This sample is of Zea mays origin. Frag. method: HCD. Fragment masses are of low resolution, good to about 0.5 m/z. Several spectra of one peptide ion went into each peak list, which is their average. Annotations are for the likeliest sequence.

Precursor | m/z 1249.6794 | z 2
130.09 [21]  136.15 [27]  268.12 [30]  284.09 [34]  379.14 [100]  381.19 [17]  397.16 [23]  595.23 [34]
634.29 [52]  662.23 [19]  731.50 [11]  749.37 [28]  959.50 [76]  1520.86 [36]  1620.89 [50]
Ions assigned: y6 749.37, y8 959.50, y13 1620.89, b4 397.16, b6 595.23, y1-NH3 130.09, y6-H2O 731.50, b4-H2O 379.14, b7-H2O 634.29, immonium Y 136.15
Assignment: EPIGVVGLITPWNYPLLMATWK
Reliability: 0.60
Competing matches: other (prob. 0.40)